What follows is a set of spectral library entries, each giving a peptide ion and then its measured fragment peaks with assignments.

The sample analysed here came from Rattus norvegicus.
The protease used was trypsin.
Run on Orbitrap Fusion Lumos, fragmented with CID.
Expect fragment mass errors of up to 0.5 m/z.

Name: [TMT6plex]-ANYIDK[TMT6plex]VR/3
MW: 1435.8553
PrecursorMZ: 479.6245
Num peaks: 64
175.17 9 y1
230.18 9
301.25 3 b1
316.33 65 y3^2
317.32 2
329.24 2
365.35 3
372.09 2
373.95 3
376.26 3
403.66 2
415.15 5 b2
423.55 2
429.02 5
430.46 4 y5^2
437.37 18
442.06 3
446.88 2
447.74 3
456.22 2
457.44 6
458.38 6
459.13 9
464.18 3
465.58 6
467.95 2
468.80 2
470.97 6
471.78 2
473.62 22 parent-H2O^3
474.33 9
475.29 3
503.43 2
531.16 5
543.51 3
547.23 2
560.54 4
568.85 3 y7^2
572.36 2
578.25 12 b3
579.27 4 b3 iso1
581.39 5
582.55 24 b6^2
583.40 2
586.88 9
587.69 5
588.56 2
604.52 12
618.08 12
618.96 2
631.24 7
631.88 23 b7^2
632.48 16
640.11 100
641.01 32
642.01 9
654.31 2
691.39 2 b4
729.40 5
730.29 2
800.50 2
801.48 3
806.36 22 b5
807.40 11 b5 iso1
Confidence: 95%

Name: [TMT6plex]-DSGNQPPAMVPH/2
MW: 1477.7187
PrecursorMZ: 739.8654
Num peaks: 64
230.15 2
235.10 11 y2-H2O
253.15 16 y2
344.88 2
397.09 2
463.25 3
468.15 2
481.04 2
490.31 2
496.22 5
498.80 7
516.97 2
558.10 2
564.35 3
568.61 2
603.22 2
610.74 6
615.50 3
623.61 2
624.59 21
627.60 2
637.86 2
641.58 2
659.88 3
664.96 2
674.05 26
674.90 2
683.29 2
687.39 1
690.00 5
692.21 1
695.47 2
696.95 1
701.83 3
703.08 2
703.93 1
706.80 2
707.84 4
708.64 5
709.53 2
713.45 3 b5-H2O
715.64 2
717.69 2
718.52 5
719.92 3
721.42 2
723.61 2
724.97 3
728.04 2
730.35 3 y7-H2O
731.22 30
748.38 4 y7
828.36 3 b6
856.73 3
996.45 6 b8
1013.88 3
1030.43 2
1119.55 2
1127.55 15 b9
1208.57 1
1209.68 2 b10-NH3
1226.64 100 b10
1227.68 3 b10 iso1
1320.87 2
Confidence: 99%

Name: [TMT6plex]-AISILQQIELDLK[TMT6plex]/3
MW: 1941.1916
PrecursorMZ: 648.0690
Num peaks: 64
358.15 4
364.42 5
371.25 3
376.20 88 y1
377.26 11 y1 iso1
414.32 5 b2
428.39 9 b6^2
471.24 12 y6-H2O^2 or y2-H2O
489.31 33 y2
490.31 9 y2 iso1
492.45 26 b7^2
535.13 11
540.54 4
544.44 5 y7^2
549.01 86 b8^2
549.97 7
582.59 6
586.28 10 y3-H2O or a4
587.32 7
598.48 5
599.48 8
602.28 4
603.53 4
604.36 52 y3
605.34 13 y3 iso1
606.36 4
608.54 4 y8^2
609.90 3
612.42 9
613.55 100 b9^2
614.41 20
615.42 9
616.36 4
618.34 4
620.32 7
621.28 5
625.53 7
627.57 4
630.21 38
631.12 6
632.84 5
636.17 10
639.33 16
642.03 4
670.15 68 b10^2
671.13 5
699.41 6
717.43 15 y4
718.44 11
727.58 88 b11^2
728.43 14
784.18 95 b12^2
785.04 15
828.43 4 y5-H2O
829.38 5
840.40 4
846.47 23 y5
847.48 8 y5 iso1
855.47 10 b6
856.61 5 b6 iso1
983.58 13 b7
984.59 6 b7 iso1
1096.73 10 b8
1097.66 7 b8 iso1
Confidence: 99%

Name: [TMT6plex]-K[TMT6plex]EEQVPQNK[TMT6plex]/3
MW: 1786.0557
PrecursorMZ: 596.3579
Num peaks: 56
226.17 3
230.22 4
300.81 2
340.23 1
344.71 3
349.65 6
358.37 29 y4^2
376.26 5 y1
407.95 2
409.29 3
423.38 13 b3^2
431.61 1
473.36 10 y2-NH3
486.63 3
487.39 64 b4^2
490.26 14 y2
491.26 2 y2 iso1
522.90 35
528.07 1
532.33 5
536.88 100
563.46 1
564.31 2
575.12 1
581.54 1
585.41 4 b6^2
587.46 1 b1
590.69 21 parent-H2O^3
601.36 2
618.36 6 y3
619.42 1 y3 iso1
635.54 1
649.46 6 b7^2
697.39 2
698.33 2
706.29 2 b8^2
707.02 3
714.56 4
715.43 76 y4
716.37 15
717.26 1
779.47 4
806.69 6
807.67 2
814.81 21
815.64 25
816.79 10
817.46 4 a3
845.50 1 b3
942.49 3 y6
973.58 5 b4
974.56 1 b4 iso1
1044.71 2
1071.58 3 y7
1072.63 18 b5
1073.63 4 b5 iso1
Confidence: 99%

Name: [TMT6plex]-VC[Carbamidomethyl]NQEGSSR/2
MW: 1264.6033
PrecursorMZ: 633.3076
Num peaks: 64
230.20 18
245.11 4 y2-NH3
262.16 3 y2
301.22 10 a1
329.23 19 b1
371.17 2
388.22 3 y4-H2O
389.19 6
406.19 51 y4
421.99 3
430.77 4
489.24 12 b2
506.22 4
518.16 2 y5-NH3
535.26 5 y5
567.39 3
575.29 3 a3
576.28 5
580.83 3
585.26 4 b3-H2O
587.85 18
588.86 3
594.38 7
597.75 2
600.62 7
601.83 21
603.27 16 b3
604.08 4 b3 iso1
606.50 5
609.26 8
610.41 4
611.53 7
612.29 11
615.34 21
616.52 4
618.20 11
620.30 3
621.38 4
624.54 100 parent-H2O^2
663.27 5 y6
703.32 3 a4
731.39 22 b4
760.38 4 y7-NH3
777.37 11 y7
832.41 11 a5
843.41 3 b5-NH3
860.40 82 b5
861.40 3 b5 iso1
900.39 3 b6-NH3
917.48 16 b6
920.32 5 y8-NH3
937.37 52 y8
986.50 5 b7-H2O
987.47 3
1004.52 19 b7
1036.45 13
1073.52 7 b8-H2O
1090.52 7
1091.52 17 b8
1107.49 44
1108.45 39
1109.47 25
1110.41 2
1111.52 18
Confidence: 99%